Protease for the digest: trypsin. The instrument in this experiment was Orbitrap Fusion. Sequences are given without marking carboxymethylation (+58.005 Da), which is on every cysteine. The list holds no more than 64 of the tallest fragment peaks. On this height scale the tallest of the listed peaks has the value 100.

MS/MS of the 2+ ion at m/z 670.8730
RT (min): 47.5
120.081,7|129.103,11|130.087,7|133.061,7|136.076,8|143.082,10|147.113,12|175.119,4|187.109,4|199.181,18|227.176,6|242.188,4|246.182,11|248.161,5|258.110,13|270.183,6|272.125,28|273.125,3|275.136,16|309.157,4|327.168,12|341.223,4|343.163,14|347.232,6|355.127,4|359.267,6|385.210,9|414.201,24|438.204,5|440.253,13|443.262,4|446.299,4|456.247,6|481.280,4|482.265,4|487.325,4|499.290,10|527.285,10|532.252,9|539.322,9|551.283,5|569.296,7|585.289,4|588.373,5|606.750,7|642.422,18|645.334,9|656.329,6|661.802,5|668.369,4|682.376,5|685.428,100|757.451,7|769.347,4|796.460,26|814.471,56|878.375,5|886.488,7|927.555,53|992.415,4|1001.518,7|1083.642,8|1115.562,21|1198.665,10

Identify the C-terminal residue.
Lysine, written K.

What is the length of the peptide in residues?
12 residues in total.

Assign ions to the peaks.
y1 = 147.11, y2 = 246.18, y3 = 359.27, y4 = 487.33, y5 = 588.37, y6 = 685.43, y7 = 814.47, y8 = 927.56, y9 = 1083.64, y10 = 1198.67, b2 = 143.08, b3 = 258.11, b4 = 414.20, b5 = 527.29, b6 = 656.33, y1-H2O = 129.10, y1-NH3 = 130.09, y7-H2O = 796.46, a5 = 499.29, int(K(fo)L-CO) = 242.19, int(K(fo)L) = 270.18, int(DK(fo)) = 272.13, int(PTQ-H2O) = 309.16, int(PTQ) = 327.17, int(QIV) = 341.22, int(ADK(fo)) = 343.16, int(DK(fo)L) = 385.21, int(PTQI) = 440.25, int(ADK(fo)L) = 456.25, int(PTQIV) = 539.32

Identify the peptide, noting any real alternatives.
1. AADK(fo)LEPTQIVK [very likely, 90%]

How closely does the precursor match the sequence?
Calculated m/z: 670.8746; error: -2.4 ppm.